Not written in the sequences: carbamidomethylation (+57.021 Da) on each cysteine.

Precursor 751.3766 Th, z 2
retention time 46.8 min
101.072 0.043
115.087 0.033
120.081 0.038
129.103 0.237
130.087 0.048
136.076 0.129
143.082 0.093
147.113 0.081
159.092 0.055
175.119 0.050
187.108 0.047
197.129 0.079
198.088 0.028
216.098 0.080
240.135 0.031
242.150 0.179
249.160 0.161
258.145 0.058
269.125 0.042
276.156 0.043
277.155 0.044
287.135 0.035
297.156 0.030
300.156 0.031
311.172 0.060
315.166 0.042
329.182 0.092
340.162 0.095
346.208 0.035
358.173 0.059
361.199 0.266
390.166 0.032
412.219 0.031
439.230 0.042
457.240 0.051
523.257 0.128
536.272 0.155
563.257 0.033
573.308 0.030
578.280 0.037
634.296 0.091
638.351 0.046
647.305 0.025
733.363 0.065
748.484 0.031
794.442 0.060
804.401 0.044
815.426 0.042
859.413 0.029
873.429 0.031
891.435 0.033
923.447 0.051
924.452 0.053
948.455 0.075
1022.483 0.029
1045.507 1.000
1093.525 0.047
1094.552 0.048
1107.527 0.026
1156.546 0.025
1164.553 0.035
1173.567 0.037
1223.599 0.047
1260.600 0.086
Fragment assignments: 175.119 = y1 +R; 361.199 = y2 +W; 563.257 = y4 +SD; 634.296 = y5 +A; 733.363 = y6 +V; 804.401 = y7 +A; 891.435 = y8 +S; 948.455 = y9 +G; 1045.507 = y10 +P; 523.257 = y10^2; 1173.567 = y11 +Q; 1260.600 = y12 +S; 143.082 = b2 +AA; 242.150 = b3 +V; 329.182 = b4 +S; 457.240 = b5 +Q; 873.429 = y8-H2O; 1156.546 = y11-NH3; 578.280 = y11-H2O^2; 311.172 = b4-H2O; 439.230 = b5-H2O; 115.087 = a2; 187.108 = int VS; 198.088 = int SQ-H2O; 216.098 = int SQ; 240.135 = int AVS-H2O; 258.145 = int AVS; 297.156 = int VSQ-H2O; 315.166 = int VSQ; 412.219 = int VSQP; 101.072 = Q immonium; 159.092 = W immonium
Match: AAVSQPGSAVASDWR
Confidence: secure
PTMs: none; Formula: C64H100N20O22; Error: +4.4 ppm; Explained intensity: 61%; Cleavages seen: 12 of 14; Protein: Telomere length regulation protein TEL2 homolog (TELO2, Q9Y4R8); Protein positions: 648-662; Precursor neutral mass: 1500.739 Da

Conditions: The sample was taken from Homo sapiens. The sample: material: bladder tissue; method: LC-MS/MS, Q Exactive HF. Frag. method: HCD.